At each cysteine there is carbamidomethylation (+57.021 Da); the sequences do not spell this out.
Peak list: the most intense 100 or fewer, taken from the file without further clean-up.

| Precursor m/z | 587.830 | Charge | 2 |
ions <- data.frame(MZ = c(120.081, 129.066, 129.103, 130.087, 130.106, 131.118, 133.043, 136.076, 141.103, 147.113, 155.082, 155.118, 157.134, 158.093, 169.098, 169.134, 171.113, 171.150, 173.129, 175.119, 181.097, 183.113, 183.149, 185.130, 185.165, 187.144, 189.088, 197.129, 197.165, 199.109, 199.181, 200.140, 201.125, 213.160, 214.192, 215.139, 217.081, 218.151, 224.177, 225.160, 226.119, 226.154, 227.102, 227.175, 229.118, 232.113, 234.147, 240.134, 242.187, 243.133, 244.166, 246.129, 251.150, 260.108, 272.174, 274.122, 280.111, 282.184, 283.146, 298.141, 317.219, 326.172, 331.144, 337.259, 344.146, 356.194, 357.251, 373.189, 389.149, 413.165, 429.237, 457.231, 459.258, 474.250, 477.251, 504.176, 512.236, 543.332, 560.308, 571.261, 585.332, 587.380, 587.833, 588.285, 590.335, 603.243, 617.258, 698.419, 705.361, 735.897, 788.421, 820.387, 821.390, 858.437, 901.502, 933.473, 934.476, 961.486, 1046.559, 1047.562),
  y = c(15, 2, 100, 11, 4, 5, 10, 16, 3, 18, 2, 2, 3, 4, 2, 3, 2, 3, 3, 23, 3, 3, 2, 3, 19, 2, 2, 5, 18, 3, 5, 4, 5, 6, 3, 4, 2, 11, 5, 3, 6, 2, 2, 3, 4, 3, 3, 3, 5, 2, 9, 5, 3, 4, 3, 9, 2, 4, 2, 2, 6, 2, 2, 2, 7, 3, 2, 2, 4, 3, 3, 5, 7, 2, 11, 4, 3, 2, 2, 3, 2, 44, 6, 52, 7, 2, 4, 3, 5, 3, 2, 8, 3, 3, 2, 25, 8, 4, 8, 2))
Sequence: KILDDICVAK
Match probability: 99%
PTMs: only the fixed ones | Molecular formula: C51H91N13O16S | Monoisotopic mass: 1173.6427 Da | Protein match: Lysine--tRNA ligase (KARS1, Q15046) | Protein positions: 421-430 | Protein's organism: Homo sapiens | Residues whose order the peaks leave open: none
Fragment ions:
y1-H2O: 129.103
y8: 933.473
y1: 147.113
y2: 218.151
y1-NH3: 130.087
y4: 477.251
immonium C(cam): 133.043
y7: 820.387
y8 isotope: 934.476
y9: 1046.559
internal LDD: 344.146
y5: 590.335
precursor++: 587.833
y3: 317.219
internal ILDD: 457.231
y2-NH3: 201.125
b2: 242.187
y6: 705.361
b2-H2O: 224.177
y2-H2O: 200.140
y1-H2O isotope: 130.106
internal DIC: 389.149
internal DDIC: 504.176
b7: 858.437
a2: 214.192
b2-NH3: 225.160
y7 isotope: 821.390
y9 isotope: 1047.562
b5: 585.332
internal CVA: 331.144
b3-H2O: 337.259
internal ICV: 373.189
Another precursor seems to contribute: LCIEVTPQSK (2+), giving y2 234.147, b2 274.122, y4 459.258, y5 560.308, y7 788.421, y8 901.502

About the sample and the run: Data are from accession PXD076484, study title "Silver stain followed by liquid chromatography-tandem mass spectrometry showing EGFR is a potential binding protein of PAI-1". Species: Homo sapiens. Sample conditions: strain: Panc-1; material: pancreatic ductal adenocarcinoma cells; treatment: pull-down with bait Flag-PAI-1; extract: anti-Flag immunoprecipitate. The protein sample was treated with trypsin for digestion. Tandem mass spectra were obtained on Q Exactive Plus by means of HCD fragmentation.